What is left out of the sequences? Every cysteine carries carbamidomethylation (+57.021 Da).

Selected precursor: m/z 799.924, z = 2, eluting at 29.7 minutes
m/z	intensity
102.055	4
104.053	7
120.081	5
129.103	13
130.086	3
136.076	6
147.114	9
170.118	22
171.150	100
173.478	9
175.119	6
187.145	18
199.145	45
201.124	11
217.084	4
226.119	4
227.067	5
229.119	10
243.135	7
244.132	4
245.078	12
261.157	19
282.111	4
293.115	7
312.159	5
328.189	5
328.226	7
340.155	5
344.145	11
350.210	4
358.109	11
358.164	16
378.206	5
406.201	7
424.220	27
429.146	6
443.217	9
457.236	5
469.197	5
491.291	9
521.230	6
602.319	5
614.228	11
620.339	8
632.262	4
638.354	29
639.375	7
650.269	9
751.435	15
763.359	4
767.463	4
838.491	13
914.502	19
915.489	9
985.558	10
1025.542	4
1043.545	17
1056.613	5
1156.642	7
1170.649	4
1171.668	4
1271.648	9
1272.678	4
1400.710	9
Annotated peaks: 147.114 y1 +K, 261.157 y2 +N, 424.220 y3 +Y, 638.354 y4 +K[hydroxyisobutyryl], 751.435 y5 +L, 914.502 y6 +Y, 1043.545 y7 +E, 1156.642 y8 +I, 1271.648 y9 +D, 1400.710 y10 +E, 199.145 b2 +VV, 328.189 b3 +E, 443.217 b4 +D, 129.103 y1-H2O, 130.086 y1-NH3, 244.132 y2-NH3, 620.339 y4-H2O, 1025.542 y7-H2O, 171.150 a2, 201.124 VE-CO internal, 217.084 ED-CO internal, 227.067 ED-H2O internal, 229.119 VE internal, 243.135 IE internal, 245.078 ED internal, 293.115 EY internal, 328.226 LK[hydroxyisobutyryl] internal, 340.155 EDI-H2O internal, 344.145 VED internal, 350.210 K[hydroxyisobutyryl]Y-CO internal, 358.164 EDI internal, 378.206 K[hydroxyisobutyryl]Y internal, 406.201 IEY internal, 491.291 YLK[hydroxyisobutyryl] internal, 521.230 DIEY internal, 102.055 imm(E), 136.076 imm(Y)
Top candidate: VVEDIEYLK[hydroxyisobutyryl]YNK [0.90]
Modifications: hydroxyisobutyrylation on K9 | Elemental formula: C74H115N15O24 | Calculated mass: 1597.8239 Da | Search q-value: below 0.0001 | Protein's organism: Mus musculus | Residues whose order the peaks leave open: none

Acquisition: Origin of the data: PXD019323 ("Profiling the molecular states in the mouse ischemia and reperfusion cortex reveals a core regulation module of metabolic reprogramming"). The specimen is from Mus musculus. Digestion enzyme: trypsin. Acquisition: HCD on Q Exactive Plus.